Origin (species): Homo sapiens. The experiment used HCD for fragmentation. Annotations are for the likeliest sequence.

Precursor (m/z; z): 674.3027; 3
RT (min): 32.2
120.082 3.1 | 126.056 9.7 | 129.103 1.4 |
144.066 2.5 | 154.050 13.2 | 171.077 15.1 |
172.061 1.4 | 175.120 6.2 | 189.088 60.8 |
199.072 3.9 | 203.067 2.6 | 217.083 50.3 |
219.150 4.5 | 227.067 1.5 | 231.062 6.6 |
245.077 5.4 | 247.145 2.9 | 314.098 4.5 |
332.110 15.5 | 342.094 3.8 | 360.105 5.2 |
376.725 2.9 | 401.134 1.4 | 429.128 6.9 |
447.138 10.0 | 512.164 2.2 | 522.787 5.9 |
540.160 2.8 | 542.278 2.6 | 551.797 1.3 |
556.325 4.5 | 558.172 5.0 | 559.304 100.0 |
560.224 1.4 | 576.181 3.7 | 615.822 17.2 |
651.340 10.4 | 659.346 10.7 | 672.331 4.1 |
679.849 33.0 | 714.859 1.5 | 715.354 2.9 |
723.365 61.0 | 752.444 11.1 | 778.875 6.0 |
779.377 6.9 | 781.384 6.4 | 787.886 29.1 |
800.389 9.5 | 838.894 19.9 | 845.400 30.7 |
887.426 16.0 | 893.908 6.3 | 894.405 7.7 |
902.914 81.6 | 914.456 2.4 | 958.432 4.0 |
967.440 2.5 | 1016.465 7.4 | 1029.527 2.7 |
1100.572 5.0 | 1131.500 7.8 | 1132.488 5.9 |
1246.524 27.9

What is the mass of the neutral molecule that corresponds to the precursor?
Taking the proton mass 1.00728 off the m/z and then multiplying by 3 gives 2019.886 Da.

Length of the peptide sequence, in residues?
Length: 18 residues.

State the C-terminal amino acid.
Glutamine, written Q.

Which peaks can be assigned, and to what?
- y(16)²⁺, 902.914
- y(13)²⁺, 723.365
- a(2), 189.088
- b(2), 217.083
- y(12)²⁺, 679.849
- y(15)²⁺, 845.400
- y(14)²⁺, 787.886
- y(10)²⁺, 615.822
- b(3), 332.110
- y(11)²⁺, 651.340
- b(4), 447.138
- y(16)-NH3²⁺, 894.405
- y(14)-NH3²⁺, 779.377
- b(4)-H2O, 429.128
- internal DD, 231.062
- y(16)-H2O²⁺, 893.908
- y(14)-H2O²⁺, 778.875
- y(8)²⁺, 522.787
- internal ED, 245.077
- b(5)-H2O, 558.172
- b(3)-H2O, 314.098
- y(17)-H2O²⁺, 958.432
- b(2)-H2O, 199.072
- b(5), 576.181
- internal DD-CO, 203.067
- y(17)²⁺, 967.440
- y(7)-NH3, 914.456
- y(13)-NH3²⁺, 714.859
- internal ED-H2O, 227.067

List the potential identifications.
SEDDESGAGELTREELRQ - high

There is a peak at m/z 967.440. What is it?
At m/z 967.440: y(17)²⁺, corresponding to the last 17 residues (EDDESGAGELTREELRQ), charge 2+.

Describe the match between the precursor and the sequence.
Theoretical m/z = 674.3066, thus error = -5.9 ppm.